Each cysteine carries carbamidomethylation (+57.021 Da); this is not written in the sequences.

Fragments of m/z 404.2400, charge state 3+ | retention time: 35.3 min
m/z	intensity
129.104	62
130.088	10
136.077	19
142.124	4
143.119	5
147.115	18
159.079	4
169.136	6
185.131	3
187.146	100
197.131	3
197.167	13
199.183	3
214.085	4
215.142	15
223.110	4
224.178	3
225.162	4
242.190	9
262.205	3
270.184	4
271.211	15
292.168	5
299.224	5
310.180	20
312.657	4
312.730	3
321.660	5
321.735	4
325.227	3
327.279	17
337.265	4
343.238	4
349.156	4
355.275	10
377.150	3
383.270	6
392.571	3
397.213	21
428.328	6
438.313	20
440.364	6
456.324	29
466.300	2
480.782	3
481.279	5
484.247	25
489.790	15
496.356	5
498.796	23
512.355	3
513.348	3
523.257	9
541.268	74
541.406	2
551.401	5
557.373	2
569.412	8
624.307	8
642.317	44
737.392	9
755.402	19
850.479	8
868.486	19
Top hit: TIKLLTGSSYK
Posterior probability: 0.99
Monoisotopic mass: 1209.6969 Da; Matched intensity: 81%; Source protein: CB1 cannabinoid receptor-interacting protein 1 (CNRIP1, Q96F85); Protein positions: 37-47; Measured neutral mass: 1209.698 Da
Marked peaks:
- 147.115: y1
- 310.180: y2
- 397.213: y3
- 484.247: y4
- 541.268: y5
- 642.317: y6
- 321.660: y6++
- 755.402: y7
- 868.486: y8
- 498.796: y9++
- 215.142: b2
- 343.238: b3
- 456.324: b4
- 569.412: b5
- 129.104: y1-H2O
- 130.088: y1-NH3
- 292.168: y2-H2O
- 523.257: y5-H2O
- 624.307: y6-H2O
- 312.657: y6-H2O++
- 737.392: y7-H2O
- 850.479: y8-H2O
- 489.790: y9-H2O++
- 197.131: b2-H2O
- 325.227: b3-H2O
- 438.313: b4-H2O
- 551.401: b5-H2O
- 187.146: a2
- 428.328: a4
- 159.079: int. TG
- 242.190: int. IK
- 355.275: int. IKL
- 136.077: immonium Y

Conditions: The sample is from Homo sapiens. The digesting enzyme was trypsin. Fragmentation was done with HCD.